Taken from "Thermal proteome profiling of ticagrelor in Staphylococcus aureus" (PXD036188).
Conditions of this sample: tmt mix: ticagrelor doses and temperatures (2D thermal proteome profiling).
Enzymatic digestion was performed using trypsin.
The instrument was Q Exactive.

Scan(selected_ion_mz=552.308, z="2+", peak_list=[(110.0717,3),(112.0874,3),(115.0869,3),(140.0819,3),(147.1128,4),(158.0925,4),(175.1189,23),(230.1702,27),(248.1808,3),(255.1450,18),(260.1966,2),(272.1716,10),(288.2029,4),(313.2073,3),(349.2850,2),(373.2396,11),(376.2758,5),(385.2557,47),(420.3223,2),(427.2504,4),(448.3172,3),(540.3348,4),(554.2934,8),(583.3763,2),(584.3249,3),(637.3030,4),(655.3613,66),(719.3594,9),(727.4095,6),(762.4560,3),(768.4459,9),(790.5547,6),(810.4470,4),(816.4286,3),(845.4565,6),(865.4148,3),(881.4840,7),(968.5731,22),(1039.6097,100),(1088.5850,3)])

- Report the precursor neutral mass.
  1102.601 Da; that is (m/z − 1.00728) times 2.

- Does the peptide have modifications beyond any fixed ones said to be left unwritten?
  Yes. On the peptide: a TMT 6/10/11-plex tag on the N-terminus and oxidation on M1.

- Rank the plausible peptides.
  [TMT6plex]-M[Oxidation]NLDIPR, confident

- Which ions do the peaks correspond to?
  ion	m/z
y1	175.1189
y2	272.1716
y3	385.2557
y6	727.4095
b4	719.3594
y1-NH3	158.0925
y2-NH3	255.1450
b2-CH4SO	427.2504
b3-CH4SO	540.3348
b4-CH4SO	655.3613
b5-CH4SO	768.4459
immonium R-NH3	112.0874
intact tag	230.1702

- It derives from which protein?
  Alcohol dehydrogenase (adh, Q99W07), residues 267 to 273.

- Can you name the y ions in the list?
  y1, y2, y3 and y6.

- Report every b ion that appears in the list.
  b4.

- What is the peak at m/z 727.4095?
  Peak at m/z 727.4095, assigned y6: the last 6 residues (NLDIPR), charge 1+.